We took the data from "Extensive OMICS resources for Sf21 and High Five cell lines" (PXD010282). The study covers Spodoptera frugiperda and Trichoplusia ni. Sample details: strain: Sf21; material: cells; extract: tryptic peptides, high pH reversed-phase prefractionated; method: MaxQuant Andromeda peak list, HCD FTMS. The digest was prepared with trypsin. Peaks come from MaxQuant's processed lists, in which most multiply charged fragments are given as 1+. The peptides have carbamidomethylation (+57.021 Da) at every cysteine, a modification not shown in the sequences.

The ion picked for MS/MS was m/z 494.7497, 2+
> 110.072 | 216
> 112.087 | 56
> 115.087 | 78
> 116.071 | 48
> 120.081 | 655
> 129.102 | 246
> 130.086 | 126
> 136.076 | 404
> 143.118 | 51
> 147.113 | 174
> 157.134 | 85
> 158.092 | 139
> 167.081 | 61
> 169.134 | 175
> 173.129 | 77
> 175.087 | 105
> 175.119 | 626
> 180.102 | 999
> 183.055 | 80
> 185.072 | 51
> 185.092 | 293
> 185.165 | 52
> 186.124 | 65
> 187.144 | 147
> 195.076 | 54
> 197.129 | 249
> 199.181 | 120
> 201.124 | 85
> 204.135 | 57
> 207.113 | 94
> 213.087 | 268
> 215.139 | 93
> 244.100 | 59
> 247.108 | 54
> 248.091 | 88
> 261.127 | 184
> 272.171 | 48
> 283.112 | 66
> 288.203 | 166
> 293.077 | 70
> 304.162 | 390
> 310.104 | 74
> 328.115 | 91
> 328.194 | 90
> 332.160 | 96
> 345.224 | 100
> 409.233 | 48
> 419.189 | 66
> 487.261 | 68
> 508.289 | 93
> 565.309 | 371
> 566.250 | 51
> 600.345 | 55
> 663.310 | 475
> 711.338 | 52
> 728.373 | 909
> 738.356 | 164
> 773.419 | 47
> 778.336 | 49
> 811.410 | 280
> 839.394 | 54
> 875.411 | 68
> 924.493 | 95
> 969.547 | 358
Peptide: LM[+15.9949]YGYGLR, very high, 99%
Molecular formula: C45H69N11O12S | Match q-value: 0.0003 | Neutral mass: 987.485 Da
Fragment annotation:
> 110.072 | 216 none
> 112.087 | 56 R-NH3 immonium
> 115.087 | 78 none
> 116.071 | 48 none
> 120.081 | 655 none
> 129.102 | 246 none
> 130.086 | 126 none
> 136.076 | 404 Y immonium
> 143.118 | 51 none
> 147.113 | 174 none
> 157.134 | 85 none
> 158.092 | 139 y1-NH3
> 167.081 | 61 none
> 169.134 | 175 none
> 173.129 | 77 none
> 175.087 | 105 none
> 175.119 | 626 y1
> 180.102 | 999 none
> 183.055 | 80 none
> 185.072 | 51 none
> 185.092 | 293 none
> 185.165 | 52 none
> 186.124 | 65 none
> 187.144 | 147 none
> 195.076 | 54 none
> 197.129 | 249 b2-CH4SO
> 199.181 | 120 none
> 201.124 | 85 none
> 204.135 | 57 none
> 207.113 | 94 none
> 213.087 | 268 none
> 215.139 | 93 none
> 244.100 | 59 none
> 247.108 | 54 none
> 248.091 | 88 none
> 261.127 | 184 b2
> 272.171 | 48 none
> 283.112 | 66 none
> 288.203 | 166 y2
> 293.077 | 70 none
> 304.162 | 390 none
> 310.104 | 74 none
> 328.115 | 91 none
> 328.194 | 90 y3-NH3
> 332.160 | 96 none
> 345.224 | 100 y3
> 409.233 | 48 none
> 419.189 | 66 none
> 487.261 | 68 none
> 508.289 | 93 y4
> 565.309 | 371 y5
> 566.250 | 51 none
> 600.345 | 55 none
> 663.310 | 475 none
> 711.338 | 52 none
> 728.373 | 909 y6
> 738.356 | 164 none
> 773.419 | 47 none
> 778.336 | 49 none
> 811.410 | 280 y7-CH4SO
> 839.394 | 54 none
> 875.411 | 68 y7
> 924.493 | 95 none
> 969.547 | 358 none